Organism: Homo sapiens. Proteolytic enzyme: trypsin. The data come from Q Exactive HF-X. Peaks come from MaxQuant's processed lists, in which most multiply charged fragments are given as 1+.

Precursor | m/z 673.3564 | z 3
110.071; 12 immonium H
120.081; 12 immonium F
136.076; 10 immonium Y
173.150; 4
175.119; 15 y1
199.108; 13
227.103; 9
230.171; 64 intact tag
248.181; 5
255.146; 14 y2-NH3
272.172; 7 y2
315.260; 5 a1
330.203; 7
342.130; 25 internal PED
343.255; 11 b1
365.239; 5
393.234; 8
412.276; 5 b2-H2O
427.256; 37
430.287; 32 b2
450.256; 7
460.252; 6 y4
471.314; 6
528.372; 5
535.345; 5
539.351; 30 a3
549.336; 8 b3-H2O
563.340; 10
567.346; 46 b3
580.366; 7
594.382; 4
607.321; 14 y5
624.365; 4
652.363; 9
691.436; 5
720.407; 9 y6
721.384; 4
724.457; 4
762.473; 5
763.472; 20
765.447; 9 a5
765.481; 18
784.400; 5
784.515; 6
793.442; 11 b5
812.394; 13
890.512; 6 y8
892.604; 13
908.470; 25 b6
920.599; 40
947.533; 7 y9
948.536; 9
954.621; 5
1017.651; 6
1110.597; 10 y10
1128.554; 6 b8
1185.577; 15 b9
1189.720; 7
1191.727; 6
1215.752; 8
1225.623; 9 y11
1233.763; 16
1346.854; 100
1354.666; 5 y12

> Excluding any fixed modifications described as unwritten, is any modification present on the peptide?
Yes, this peptide has a TMT 6/10/11-plex tag on the N-terminus.

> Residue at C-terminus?
Arginine, i.e. R.

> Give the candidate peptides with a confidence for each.
(+229.16)-LSHPEDYGGLIFTSPR
Confidence in the match: 0.99

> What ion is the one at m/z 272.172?
Assignment for m/z 272.172: y2, i.e. the last 2 residues (PR), charge 1+.